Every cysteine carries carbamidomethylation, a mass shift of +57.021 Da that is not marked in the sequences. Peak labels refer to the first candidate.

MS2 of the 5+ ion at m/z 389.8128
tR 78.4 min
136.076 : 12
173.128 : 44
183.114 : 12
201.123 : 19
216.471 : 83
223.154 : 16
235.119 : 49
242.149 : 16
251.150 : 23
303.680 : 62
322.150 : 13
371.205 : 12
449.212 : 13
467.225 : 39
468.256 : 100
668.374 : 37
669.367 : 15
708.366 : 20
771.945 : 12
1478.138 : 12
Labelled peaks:
| m/z | ion |
|---|---|
| 371.21 | y3 +HSK |
| 468.26 | y4 +P |
| 668.37 | y6 +SL |
| 251.15 | b2 +HL |
| 467.23 | b4 +ES |
| 708.37 | b7 +LGA |
| 449.21 | b4-H2O |
| 223.15 | a2 |
| 173.13 | internal SL-CO |
| 183.11 | internal SL-H2O |
| 201.12 | internal SL |
| 235.12 | internal PH |
| 242.15 | internal LGA |
| 322.15 | internal PHS |
Leading candidate: HLESLGAIVEEVSLPHSK
Conf.: 0.90
PTMs: none | Chemical formula: C86H141N23O28 | Calculated mass: 1944.0316 Da | Precursor error: -2.1 ppm | Bonds covered: 6 of 17 | Taxon: Streptococcus mutans | Residues the ladder does not order: H1-L2, E3-S4, L5-A7, I8-V12, S13-L14, H16-K18

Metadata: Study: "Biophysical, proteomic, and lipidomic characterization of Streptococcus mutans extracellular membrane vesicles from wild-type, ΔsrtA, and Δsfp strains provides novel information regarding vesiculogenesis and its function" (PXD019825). The sample was taken from Streptococcus mutans serotype C. The sample: material: cytoplasmic membrane; medium: Terleckyj defined medium; genotype: wild type. Proteins were cut into peptides with trypsin. Instrument used: Q Exactive HF.